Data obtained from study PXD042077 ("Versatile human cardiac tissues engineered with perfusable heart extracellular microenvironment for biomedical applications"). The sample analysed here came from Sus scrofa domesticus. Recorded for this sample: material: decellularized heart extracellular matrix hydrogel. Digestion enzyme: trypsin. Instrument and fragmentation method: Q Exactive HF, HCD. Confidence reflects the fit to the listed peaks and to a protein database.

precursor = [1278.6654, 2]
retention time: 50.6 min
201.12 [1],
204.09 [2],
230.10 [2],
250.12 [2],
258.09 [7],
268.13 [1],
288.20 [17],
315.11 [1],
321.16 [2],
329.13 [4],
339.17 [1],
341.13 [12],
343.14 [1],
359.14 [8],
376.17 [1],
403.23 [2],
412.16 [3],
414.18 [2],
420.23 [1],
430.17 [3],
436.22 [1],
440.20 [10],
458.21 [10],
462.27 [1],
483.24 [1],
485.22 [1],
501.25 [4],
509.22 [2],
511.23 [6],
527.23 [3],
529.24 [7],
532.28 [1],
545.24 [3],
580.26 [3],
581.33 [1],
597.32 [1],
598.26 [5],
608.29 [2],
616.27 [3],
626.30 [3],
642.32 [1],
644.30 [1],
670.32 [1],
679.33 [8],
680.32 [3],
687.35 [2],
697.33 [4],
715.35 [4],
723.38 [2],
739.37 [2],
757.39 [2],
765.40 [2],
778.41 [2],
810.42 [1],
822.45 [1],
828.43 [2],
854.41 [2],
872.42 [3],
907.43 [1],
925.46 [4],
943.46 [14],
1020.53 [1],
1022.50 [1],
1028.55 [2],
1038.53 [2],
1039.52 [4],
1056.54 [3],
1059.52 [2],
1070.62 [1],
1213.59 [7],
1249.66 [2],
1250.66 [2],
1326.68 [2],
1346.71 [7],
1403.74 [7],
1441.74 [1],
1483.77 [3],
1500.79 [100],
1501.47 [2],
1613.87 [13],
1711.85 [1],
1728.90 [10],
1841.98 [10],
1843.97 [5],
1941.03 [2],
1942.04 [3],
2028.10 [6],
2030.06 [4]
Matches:
1. APC[Carbamidomethyl]TVSVLDIPGPPINFVFEDIR (prob. 99%)
Modified residues: carbamidomethylation on C3
Molecular formula: C117H182N28O34S
Calculated mass: 2555.3094 Da
Mass error: +2.7 ppm
Cleavages seen: 17 of 22
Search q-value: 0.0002
Residues whose order the peaks leave open: A1-C3, P14-I15, N16-F17, I22-R23
Marked peaks:
| m/z | ion |
|---|---|
| 201.12 | internal-TV |
| 230.10 | internal-PC[Carbamidomethyl]-CO |
| 258.09 | internal-PC[Carbamidomethyl] |
| 288.20 | y2 |
| 329.13 | b3 |
| 341.13 | internal-PC[Carbamidomethyl]T-H2O |
| 359.14 | internal-PC[Carbamidomethyl]T |
| 403.23 | y3 |
| 412.16 | b4-H2O |
| 430.17 | b4 |
| 458.21 | internal-PC[Carbamidomethyl]TV |
| 462.27 | internal-PGPPI |
| 501.25 | a5 |
| 511.23 | b5-H2O |
| 529.24 | b5 |
| 532.28 | y4 |
| 545.24 | internal-PC[Carbamidomethyl]TVS |
| 598.26 | b6-H2O |
| 616.27 | b6 |
| 644.30 | internal-PC[Carbamidomethyl]TVSV |
| 679.33 | y5 |
| 687.35 | a7 |
| 697.33 | b7-H2O |
| 715.35 | b7 |
| 778.41 | y6 |
| 810.42 | b8-H2O |
| 828.43 | b8 |
| 925.46 | b9-H2O |
| 943.46 | b9 |
| 1022.50 | y8-NH3 |
| 1028.55 | a10 |
| 1038.53 | b10-H2O |
| 1039.52 | y8 |
| 1056.54 | b10 |
| 1249.66 | y10 |
| 1250.66 | y10 isotope |
| 1346.71 | y11 |
| 1403.74 | y12 |
| 1483.77 | y13-NH3 |
| 1500.79 | y13 |
| 1613.87 | y14 |
| 1711.85 | y15-NH3 |
| 1728.90 | y15 |
| 1841.98 | y16 |
| 1941.03 | y17 |
| 1942.04 | y17 isotope |
| 2028.10 | y18 |